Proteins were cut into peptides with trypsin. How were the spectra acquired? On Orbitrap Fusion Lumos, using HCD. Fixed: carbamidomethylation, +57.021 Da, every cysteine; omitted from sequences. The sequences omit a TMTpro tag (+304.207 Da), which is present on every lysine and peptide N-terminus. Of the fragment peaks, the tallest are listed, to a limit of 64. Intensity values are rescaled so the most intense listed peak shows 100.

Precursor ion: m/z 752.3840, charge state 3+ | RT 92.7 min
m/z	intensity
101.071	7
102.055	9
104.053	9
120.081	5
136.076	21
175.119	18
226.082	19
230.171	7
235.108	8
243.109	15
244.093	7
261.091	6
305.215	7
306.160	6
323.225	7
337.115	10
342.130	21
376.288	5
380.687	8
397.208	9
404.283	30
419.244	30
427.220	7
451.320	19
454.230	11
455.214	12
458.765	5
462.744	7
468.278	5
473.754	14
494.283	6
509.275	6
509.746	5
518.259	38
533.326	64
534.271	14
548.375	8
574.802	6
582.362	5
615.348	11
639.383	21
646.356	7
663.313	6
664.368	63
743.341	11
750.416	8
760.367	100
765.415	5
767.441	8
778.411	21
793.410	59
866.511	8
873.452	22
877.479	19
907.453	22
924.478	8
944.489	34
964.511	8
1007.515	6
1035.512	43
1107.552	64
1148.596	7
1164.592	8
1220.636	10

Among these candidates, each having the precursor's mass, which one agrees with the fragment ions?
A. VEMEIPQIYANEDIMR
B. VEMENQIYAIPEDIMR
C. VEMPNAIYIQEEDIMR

B, peptide VEMENQIYAIPEDIMR. A count of matched b and y ions gives 9 for A, 18 for B and 8 for C.

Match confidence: 0.99
Explained peaks:
175.119  y1+ +R
306.160  y2+ +M
419.244  y3+ +I
534.271  y4+ +D
663.313  y5+ +E
760.367  y6+ +P
380.687  y6++
873.452  y7+ +I
944.489  y8+ +A
1107.552  y9+ +Y
1220.636  y10+ +I
404.283  b1+ +V
533.326  b2+ +E
664.368  b3+ +M
793.410  b4+ +E
907.453  b5+ +N
1035.512  b6+ +Q
1148.596  b7+ +I
743.341  y6-NH3+
646.356  b3-H2O+
376.288  a1+
765.415  a4+
1007.515  a6+
226.082  internal EN-H2O
235.108  internal YA
243.109  internal NQ
244.093  internal EN
261.091  internal EM
342.130  internal PED
455.214  internal IPED
101.071  immonium Q
102.055  immonium E
104.053  immonium M
136.076  immonium Y
305.215  tag ion
Further peaks fit a co-eluting peptide: YFYVSAEQVVQGMK (3+), giving y1+ 451.320, y2+ 582.362, b2+ 615.348, y3+ 639.383, y4+ 767.441, b3+ 778.411, y5+ 866.511, b4+ 877.479, b5+ 964.511, b7+ 1164.592